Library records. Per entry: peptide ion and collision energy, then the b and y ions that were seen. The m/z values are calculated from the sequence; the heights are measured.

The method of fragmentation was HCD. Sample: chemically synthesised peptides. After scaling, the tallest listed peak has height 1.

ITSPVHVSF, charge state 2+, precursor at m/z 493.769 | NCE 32
166.086 [0.466] y1
215.139 [0.855] b2
253.118 [0.300] y2
343.187 [0.222] y6(2+)
386.703 [0.104] y7(2+)
489.246 [0.966] y4
588.314 [0.129] y5
685.367 [0.695] y6
772.399 [1.000] y7
873.446 [0.606] y8

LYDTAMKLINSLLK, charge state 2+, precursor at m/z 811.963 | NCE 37
147.113 [1.000] y1
260.197 [0.880] y2
277.155 [0.621] b2
373.281 [0.214] y3
392.182 [0.667] b3
460.313 [0.301] y4
493.229 [0.166] b4
564.266 [0.286] b5
574.356 [0.595] y5
616.376 [0.192] y11(2+)
673.889 [0.209] y12(2+)
687.440 [0.597] y6
695.307 [0.165] b6
755.421 [0.260] y13(2+)
800.524 [0.865] y7
823.402 [0.210] b7
928.619 [0.734] y8
936.486 [0.516] b8
1049.570 [0.209] b9
1059.659 [0.661] y9
1130.697 [0.421] y10
1231.744 [0.202] y11
1346.771 [0.398] y12

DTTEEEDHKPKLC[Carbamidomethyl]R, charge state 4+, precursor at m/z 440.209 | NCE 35
175.119 [0.262] y1
217.082 [0.205] b2
313.517 [0.516] y7(3+)
335.150 [0.121] y2
337.194 [0.248] y5(2+)
351.859 [0.187] y8(3+)
448.234 [0.243] y3
469.771 [0.555] y7(2+)
475.228 [0.392] b12(3+)
480.902 [0.166] y11(3+)
514.584 [0.303] y12(3+)
527.285 [0.149] y8(2+)
591.806 [0.218] y9(2+)
656.327 [0.761] y10(2+)
673.381 [1.000] y5
720.849 [0.339] y11(2+)

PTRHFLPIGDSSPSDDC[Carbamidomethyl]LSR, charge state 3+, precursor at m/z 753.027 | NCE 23
175.119 [0.023] y1
262.151 [0.041] y2
355.209 [0.019] b3
376.714 [0.234] b6(2+)
425.240 [0.267] b7(2+)
475.206 [0.556] y8(2+)
481.782 [0.340] b8(2+)
492.268 [0.017] b4
510.293 [0.112] b9(2+)
518.722 [0.122] y9(2+)
535.266 [0.059] y4
567.806 [0.418] b10(2+)
611.322 [0.330] b11(2+)
639.336 [0.087] b5
648.262 [0.015] y12(2+)
650.293 [0.079] y5
654.838 [0.927] b12(2+)
703.365 [0.044] b13(2+)
746.881 [0.038] b14(2+)
752.420 [0.904] b6
765.320 [0.050] y6
804.394 [0.057] b15(2+)
809.872 [0.103] y15(2+)
852.352 [0.107] y7
861.908 [0.038] b16(2+)
949.404 [1.000] y8
951.936 [0.016] y17(2+)
962.557 [0.050] b8
998.465 [0.021] b18(2+)
1019.578 [0.017] b9
1036.436 [0.174] y9
1123.468 [0.175] y10
1134.605 [0.023] b10
1221.637 [0.019] b11
1238.495 [0.046] y11
1295.517 [0.213] y12
1308.670 [0.117] b12
1408.601 [0.012] y13
1505.654 [0.020] y14

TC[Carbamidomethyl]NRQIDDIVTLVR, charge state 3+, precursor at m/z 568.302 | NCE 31
175.119 [0.100] y1
262.086 [0.131] b2
274.187 [0.084] y2
294.197 [0.015] y5(2+)
330.648 [0.128] b5(2+)
387.190 [0.063] b6(2+)
387.271 [0.185] y3
444.703 [0.108] b7(2+)
488.319 [1.000] y4
502.217 [0.546] b8(2+)
532.230 [0.036] b4
558.759 [0.052] b9(2+)
587.388 [0.988] y5
658.817 [0.012] b11(2+)
660.288 [0.141] b5
664.388 [0.046] y11(2+)
700.472 [0.139] y6
721.410 [0.350] y12(2+)
773.372 [0.062] b6
801.425 [0.136] y13(2+)
815.499 [0.214] y7
888.399 [0.087] b7
930.525 [0.250] y8
1003.426 [0.608] b8
1116.510 [0.156] b9

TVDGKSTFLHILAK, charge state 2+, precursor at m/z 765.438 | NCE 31
147.113 [0.245] y1
201.123 [0.506] b2
218.150 [0.434] y2
316.150 [0.195] b3
331.234 [0.644] y3
373.172 [0.099] b4
444.318 [0.286] y4
501.267 [0.134] b5
543.783 [1.000] b10(2+)
579.356 [0.106] y10(2+)
581.377 [0.259] y5
588.299 [0.134] b6
600.325 [0.497] b11(2+)
607.866 [0.475] y11(2+)
656.867 [0.307] b12(2+)
665.380 [0.752] y12(2+)
692.385 [0.185] b13(2+)
694.461 [0.178] y6
714.914 [0.111] y13(2+)
836.415 [0.063] b8
841.529 [0.172] y7
942.577 [0.266] y8
949.499 [0.304] b9
1029.609 [0.918] y9
1086.558 [0.230] b10
1157.704 [0.082] y10
1199.642 [0.232] b11
1214.726 [0.149] y11
1312.726 [0.132] b12
1329.753 [0.411] y12
1383.763 [0.040] b13

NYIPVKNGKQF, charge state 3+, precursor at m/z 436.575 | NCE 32
166.086 [0.370] y1
278.114 [0.170] b2
294.145 [0.061] y2
361.203 [0.070] y6(2+)
391.198 [0.069] b3
410.737 [0.062] y7(2+)
459.264 [1.000] y8(2+)
479.261 [0.054] y4
593.304 [0.136] y5
721.399 [0.413] y6
820.468 [0.155] y7
917.520 [0.152] y8